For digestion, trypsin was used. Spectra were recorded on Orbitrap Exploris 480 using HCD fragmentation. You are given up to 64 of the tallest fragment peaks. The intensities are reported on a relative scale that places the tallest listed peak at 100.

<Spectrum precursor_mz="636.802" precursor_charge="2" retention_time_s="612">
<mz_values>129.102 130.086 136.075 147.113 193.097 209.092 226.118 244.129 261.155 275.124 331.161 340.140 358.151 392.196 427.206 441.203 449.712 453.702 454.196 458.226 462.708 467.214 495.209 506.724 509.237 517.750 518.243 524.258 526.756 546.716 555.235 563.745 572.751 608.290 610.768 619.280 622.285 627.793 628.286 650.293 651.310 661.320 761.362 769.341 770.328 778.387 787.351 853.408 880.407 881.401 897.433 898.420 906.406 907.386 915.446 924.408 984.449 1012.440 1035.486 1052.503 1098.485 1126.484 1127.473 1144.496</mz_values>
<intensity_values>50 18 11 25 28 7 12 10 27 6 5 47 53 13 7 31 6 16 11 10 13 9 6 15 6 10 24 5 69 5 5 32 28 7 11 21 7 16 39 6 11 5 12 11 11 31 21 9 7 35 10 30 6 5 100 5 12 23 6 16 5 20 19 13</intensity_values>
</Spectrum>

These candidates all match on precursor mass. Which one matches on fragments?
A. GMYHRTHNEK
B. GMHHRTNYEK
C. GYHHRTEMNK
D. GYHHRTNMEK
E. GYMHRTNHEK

(C)

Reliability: 99%
Ion assignments:
y1-H2O	129.10
y1-NH3	130.09
immonium Y	136.08
y1	147.11
a2	193.10
y2-NH3	244.13
y2	261.16
internal-HH	275.12
b3-H2O	340.14
b3	358.15
y3	392.20
b7++	441.20
y7-NH3++	449.71
y7++	458.23
a4	467.21
b4	495.21
b8++	506.72
y8-H2O++	517.75
y8-NH3++	518.24
internal-HRTE	524.26
y8++	526.76
b9-NH3++	555.24
b9++	563.75
y9++	608.29
y5	622.29
parent-H2O++	627.79
parent-NH3++	628.29
b5	651.31
y6-NH3	761.36
y6	778.39
a7	853.41
b7	881.40
y7-H2O	897.43
y7-NH3	898.42
y7	915.45
a8	984.45
b8	1012.44
y8-NH3	1035.49
y8	1052.50
a9	1098.49
b9	1126.48